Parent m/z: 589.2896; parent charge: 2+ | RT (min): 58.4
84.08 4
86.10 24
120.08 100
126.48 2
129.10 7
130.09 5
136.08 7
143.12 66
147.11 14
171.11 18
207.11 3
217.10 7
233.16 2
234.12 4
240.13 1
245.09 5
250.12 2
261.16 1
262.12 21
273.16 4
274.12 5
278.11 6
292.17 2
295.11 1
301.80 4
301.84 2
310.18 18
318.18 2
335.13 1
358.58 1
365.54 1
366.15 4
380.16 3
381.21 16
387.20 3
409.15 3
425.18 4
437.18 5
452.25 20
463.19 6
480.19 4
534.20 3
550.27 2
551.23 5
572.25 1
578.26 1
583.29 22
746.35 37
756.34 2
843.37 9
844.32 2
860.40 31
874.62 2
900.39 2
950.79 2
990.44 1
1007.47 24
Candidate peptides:
#1 GLFNYMAAYK	near certain
Precursor mass error: +0.7 ppm | Matched intensity: 88% | Bonds covered: 8 of 9 | Source protein: Adenosine deaminase domain-containing protein (SMACR_07113, A0A8S8ZWW9) | Taxon: Sordaria macrospora | Neutral mass: 1176.565 Da | Residues whose order the peaks leave open: G1-L2
What each peak is: K-NH3 immonium (84.08), L/I immonium (86.10), F immonium (120.08), y1-H2O (129.10), y1-NH3 (130.09), Y immonium (136.08), a2 (143.12), y1 (147.11), b2 (171.11), int. LF-CO (233.16), int. FN-CO (234.12), int. NY-CO (250.12), int. LF (261.16), int. FN (262.12), int. MAA (274.12), int. NY (278.11), y2-H2O (292.17), int. YM (295.11), y2 (310.18), b3 (318.18), int. YMA (366.15), y3 (381.21), int. FNY (425.18), int. YMAA (437.18), y4 (452.25), int. NYMA (480.19), b5-NH3 (578.26), y5 (583.29), y6 (746.35), y7-NH3 (843.37), y7 (860.40), y8-NH3 (990.44), y8 (1007.47)

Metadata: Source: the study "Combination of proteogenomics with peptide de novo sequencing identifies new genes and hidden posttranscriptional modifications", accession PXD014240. Organism of origin: Sordaria macrospora. The sample: strain: R19027 (wild type); genotype: wild type; genome: PRJNA391581; material: mycelium; time: 7 days; medium: BMM liquid medium; method: trypsin digestion, pH 8. Cleaved with trypsin.